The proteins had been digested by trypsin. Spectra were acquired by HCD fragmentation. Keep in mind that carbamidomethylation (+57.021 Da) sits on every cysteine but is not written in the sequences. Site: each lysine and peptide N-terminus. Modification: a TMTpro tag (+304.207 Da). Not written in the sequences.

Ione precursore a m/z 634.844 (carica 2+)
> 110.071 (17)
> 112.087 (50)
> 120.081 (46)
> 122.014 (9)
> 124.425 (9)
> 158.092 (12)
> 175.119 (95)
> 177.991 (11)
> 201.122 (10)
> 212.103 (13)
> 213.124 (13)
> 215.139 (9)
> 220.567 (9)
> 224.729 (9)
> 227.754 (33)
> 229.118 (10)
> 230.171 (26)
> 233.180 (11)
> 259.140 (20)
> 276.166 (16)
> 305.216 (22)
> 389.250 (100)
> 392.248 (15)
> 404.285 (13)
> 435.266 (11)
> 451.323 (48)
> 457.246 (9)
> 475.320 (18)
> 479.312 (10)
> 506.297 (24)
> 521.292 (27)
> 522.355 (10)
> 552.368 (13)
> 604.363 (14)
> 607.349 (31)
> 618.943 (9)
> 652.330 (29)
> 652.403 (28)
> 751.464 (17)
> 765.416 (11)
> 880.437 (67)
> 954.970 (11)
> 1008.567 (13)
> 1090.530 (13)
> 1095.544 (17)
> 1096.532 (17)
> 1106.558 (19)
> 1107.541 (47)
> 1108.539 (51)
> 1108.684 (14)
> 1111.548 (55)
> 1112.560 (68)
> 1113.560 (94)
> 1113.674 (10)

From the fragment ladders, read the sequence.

A precursor at m/z 634.844 with charge 2+ means a neutral mass of 1267.673 Da.

We read the y series from the C-terminus, starting from water plus a proton (19.018):
y1 175.119: +156.101 = R
y2 276.166: +101.047 = T
y3 389.250: +113.084 = L/I
How far from the last y ion to MH+? 879.43 = a gap, left open

Starting from a proton (1.007), the b series reads from the N-terminus:
b1 392.248: +391.241 = S with the terminal +304.21
b2 521.292: +129.044 = E
b3 652.330: +131.038 = M
b4 765.416: +113.086 = L/I
b5 880.437: +115.021 = D
Spacing between the final b ion and MH+ minus water: 370.23 = a gap, left open

Answer: the peptide is SEMIDITR, with calculated mass 1267.677 Da. These steps cannot tell L from I.

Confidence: 0.99
Explained peaks: y1 +R at 175.12; y2 +T at 276.17; y3 +I at 389.25; b1 +S at 392.25; b2 +E at 521.29; b3 +M at 652.33; b4 +I at 765.42; b5 +D at 880.44; y1-NH3 at 158.09; y2-NH3 at 259.14; immonium R-NH3 at 112.09; tag ion at 305.22